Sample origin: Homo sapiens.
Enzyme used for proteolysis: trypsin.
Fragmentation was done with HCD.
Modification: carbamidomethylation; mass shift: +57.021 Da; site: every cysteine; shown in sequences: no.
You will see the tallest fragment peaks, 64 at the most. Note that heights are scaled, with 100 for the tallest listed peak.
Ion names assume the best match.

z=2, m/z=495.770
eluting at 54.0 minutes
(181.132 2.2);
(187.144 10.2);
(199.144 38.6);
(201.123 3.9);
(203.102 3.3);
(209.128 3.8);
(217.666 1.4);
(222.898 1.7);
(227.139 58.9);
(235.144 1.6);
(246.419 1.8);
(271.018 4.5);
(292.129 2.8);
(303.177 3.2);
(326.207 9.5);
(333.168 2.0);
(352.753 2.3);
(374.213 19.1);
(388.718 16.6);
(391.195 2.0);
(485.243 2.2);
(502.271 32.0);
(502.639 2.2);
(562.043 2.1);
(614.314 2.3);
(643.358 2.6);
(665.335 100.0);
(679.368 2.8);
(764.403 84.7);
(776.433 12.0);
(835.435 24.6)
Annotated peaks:
mz,ion
303.177,y3
374.213,y4
502.271,y5
665.335,y6
333.168,y6 2+
764.403,y7
835.435,y8
227.139,b2
326.207,b3
485.243,y5-NH3
209.128,b2-H2O
199.144,a2
292.129,internal YQ
391.195,internal VYQ
Leading candidate: [+42.0106]-LAVYQAGAR
Confidence: 0.99
Modifications: acetylation on the N-terminus | Chemical formula: C44H71N13O13 | Taxon: Homo sapiens | Order not fixed by the main ion series: G7-R9